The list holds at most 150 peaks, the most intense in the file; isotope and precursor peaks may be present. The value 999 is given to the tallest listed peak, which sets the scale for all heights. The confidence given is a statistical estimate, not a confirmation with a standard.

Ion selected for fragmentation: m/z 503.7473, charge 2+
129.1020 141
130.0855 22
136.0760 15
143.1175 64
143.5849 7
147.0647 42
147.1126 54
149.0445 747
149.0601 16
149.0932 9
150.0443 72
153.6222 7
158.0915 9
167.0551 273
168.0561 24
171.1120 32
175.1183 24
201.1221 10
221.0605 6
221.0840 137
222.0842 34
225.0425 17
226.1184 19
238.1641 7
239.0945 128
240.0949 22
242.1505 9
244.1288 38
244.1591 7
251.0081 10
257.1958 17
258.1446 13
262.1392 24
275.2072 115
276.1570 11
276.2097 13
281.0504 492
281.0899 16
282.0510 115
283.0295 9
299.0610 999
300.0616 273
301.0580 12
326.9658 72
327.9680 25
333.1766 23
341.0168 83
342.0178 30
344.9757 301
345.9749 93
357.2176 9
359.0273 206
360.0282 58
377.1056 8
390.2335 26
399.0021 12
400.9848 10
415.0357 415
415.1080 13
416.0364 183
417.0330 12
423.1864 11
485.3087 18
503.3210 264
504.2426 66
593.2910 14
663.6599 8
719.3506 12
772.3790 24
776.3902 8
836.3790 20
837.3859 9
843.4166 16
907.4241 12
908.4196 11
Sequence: VAGGEAVM(ox)EK [90%]
Mods: oxidation on M8
Elemental formula: C41H71N11O16S
Calculated mass: 1005.4801 Da
Error: -0.0 ppm
Bonds covered: 6 of 9
Order not fixed by the main ion series: G3-E5, A6-V7
Explained peaks:
129.1020	y1-H2O
130.0855	y1-NH3
143.1175	a2
147.1126	y1
171.1120	b2
258.1446	y2-H2O
276.1570	y2
423.1864	y3
593.2910	y5
772.3790	y8-CH4SO
836.3790	y8
837.3859	y8 13C
843.4166	y9-CH4SO
907.4241	y9
908.4196	y9 13C

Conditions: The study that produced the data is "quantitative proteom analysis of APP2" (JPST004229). Origin (species): Arabidopsis thaliana. Enzyme: trypsin. Acquired on Orbitrap Exploris 480 with HCD.